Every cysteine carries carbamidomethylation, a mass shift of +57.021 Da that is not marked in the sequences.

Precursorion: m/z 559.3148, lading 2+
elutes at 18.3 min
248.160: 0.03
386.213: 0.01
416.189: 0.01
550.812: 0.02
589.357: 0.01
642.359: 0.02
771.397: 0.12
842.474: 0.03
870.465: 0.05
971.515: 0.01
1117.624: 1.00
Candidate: SGRDIIEVTK, 99%
Molecular formula: C47H84N14O17
Theoretical neutral mass: 1116.6139 Da
Error: +1.0 ppm
Matched intensity: 97%
Cleavages seen: 6 of 9
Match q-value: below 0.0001
Protein's organism: Brucella abortus
Observed mass: 1116.615 Da
Fragment matches: y(2) = 248.16, b(4) = 416.19, y(5) = 589.36, b(6) = 642.36, b(7) = 771.40, a(8) = 842.47, b(8) = 870.47, b(9) = 971.52, precursor = 1117.62

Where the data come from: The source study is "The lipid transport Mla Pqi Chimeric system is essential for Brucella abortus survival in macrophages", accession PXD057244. The sample under study is from Brucella abortus. Sample details: material: cell lysate; extract: Strep-tag affinity pull-down of MpcA (MagStrep XT beads). Protease used: trypsin. Tandem mass spectra were obtained on timsTOF Pro.